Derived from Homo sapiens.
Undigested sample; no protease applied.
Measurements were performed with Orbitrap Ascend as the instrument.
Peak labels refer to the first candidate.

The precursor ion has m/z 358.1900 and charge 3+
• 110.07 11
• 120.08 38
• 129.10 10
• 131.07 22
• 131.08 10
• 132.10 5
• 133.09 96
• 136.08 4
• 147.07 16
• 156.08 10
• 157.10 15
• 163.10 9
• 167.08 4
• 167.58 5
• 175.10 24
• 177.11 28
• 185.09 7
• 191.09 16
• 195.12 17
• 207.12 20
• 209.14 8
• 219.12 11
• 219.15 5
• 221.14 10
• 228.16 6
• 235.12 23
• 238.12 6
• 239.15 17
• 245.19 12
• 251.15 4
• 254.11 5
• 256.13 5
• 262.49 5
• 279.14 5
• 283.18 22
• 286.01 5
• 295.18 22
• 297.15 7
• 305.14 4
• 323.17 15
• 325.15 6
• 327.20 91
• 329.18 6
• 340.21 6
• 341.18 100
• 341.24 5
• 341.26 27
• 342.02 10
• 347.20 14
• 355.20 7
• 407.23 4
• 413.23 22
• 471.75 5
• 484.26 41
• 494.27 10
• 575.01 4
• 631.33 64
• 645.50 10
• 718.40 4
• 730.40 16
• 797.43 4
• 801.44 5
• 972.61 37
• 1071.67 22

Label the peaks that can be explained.
* 156.08 = y1+ +H
* 413.23 = y3+ +TR
* 484.26 = y4+ +A
* 631.33 = y5+ +F
* 730.40 = y6+ +V
* 801.44 = y7+ +A
* 329.18 = y9+++ +PS
* 185.09 = b2+ +SP
* 167.08 = b2-H2O+
* 254.11 = b3-H2O+
* 325.15 = b4-H2O+
* 157.10 = a2+
* 238.12 = PSA-H2O internal
* 256.13 = PSA internal
* 355.20 = PSAV internal
* 110.07 = Imm-H
* 120.08 = Imm-F

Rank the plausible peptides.
SPSAVFATRH
Probability: 99%